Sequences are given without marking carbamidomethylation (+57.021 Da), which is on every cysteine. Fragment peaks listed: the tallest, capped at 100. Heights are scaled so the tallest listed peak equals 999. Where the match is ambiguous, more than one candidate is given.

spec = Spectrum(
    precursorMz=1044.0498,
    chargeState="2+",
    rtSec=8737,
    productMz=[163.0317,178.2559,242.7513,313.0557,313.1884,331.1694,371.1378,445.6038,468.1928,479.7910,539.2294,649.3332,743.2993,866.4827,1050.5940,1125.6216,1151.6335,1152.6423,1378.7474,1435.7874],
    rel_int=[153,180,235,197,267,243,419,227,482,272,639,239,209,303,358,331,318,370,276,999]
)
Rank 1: CLN[-17.0265]PALGNLTALTYLNLSR, 40%
Neutral mass: 2086.085 Da
What each peak is: 371.1378 is b3 | 468.1928 is b4 | 539.2294 is b5 | 866.4827 is y7 | 1050.5940 is y9 | 1151.6335 is y10 | 1152.6423 is y10 iso1 | 1378.7474 is y12 | 1435.7874 is y13

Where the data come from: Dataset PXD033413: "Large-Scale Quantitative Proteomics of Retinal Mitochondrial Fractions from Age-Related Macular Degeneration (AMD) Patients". The sample material stems from Homo sapiens. Sample details: material: retinal pigment epithelium, organelle-enriched fraction; clinical group: early AMD (Minnesota Grading System stage 2). Protease for the digest: trypsin. Acquired on Orbitrap Fusion Lumos.